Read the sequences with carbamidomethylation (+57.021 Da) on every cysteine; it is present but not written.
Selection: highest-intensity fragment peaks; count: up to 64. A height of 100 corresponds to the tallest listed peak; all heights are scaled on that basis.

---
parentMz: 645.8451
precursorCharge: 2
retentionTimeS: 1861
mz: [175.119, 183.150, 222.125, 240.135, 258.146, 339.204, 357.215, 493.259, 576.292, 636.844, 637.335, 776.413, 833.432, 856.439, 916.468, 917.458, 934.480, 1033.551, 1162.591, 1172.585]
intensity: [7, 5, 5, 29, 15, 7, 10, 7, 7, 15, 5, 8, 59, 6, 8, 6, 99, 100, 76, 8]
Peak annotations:
- y1 +R, 175.119
- y4 +QLC, 576.292
- y6 +SI, 776.413
- y7 +G, 833.432
- y8 +T, 934.480
- y9 +V, 1033.551
- y10 +E, 1162.591
- b2 +KE, 258.146
- b3 +V, 357.215
- y8-H2O, 916.468
- y8-NH3, 917.458
- b2-H2O, 240.135
- b3-H2O, 339.204
- precursor-H2O^2, 636.844
- precursor-NH3^2, 637.335
Best match: KEVTGSIQLCR (confidence 99%)
Chemical formula: C53H95N17O18S
Precursor mass error: -0.4 ppm
Share of listed intensity explained: 94%
Backbone bonds with an ion: 7 of 10
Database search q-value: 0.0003
Protein match: Sarcoplasmic/endoplasmic reticulum calcium ATPase 1 (Atp2a1, Q8R429)
Taxon: Mus musculus
Neutral mass: 1289.676 Da

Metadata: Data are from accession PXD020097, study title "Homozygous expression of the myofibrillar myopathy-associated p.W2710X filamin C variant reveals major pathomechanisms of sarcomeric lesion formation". Material from Mus musculus was analysed. The sample: material: soleus muscle fiber sarcoplasm, laser-microdissected; extract: tryptic digest. Protease: trypsin. MS used: Q Exactive.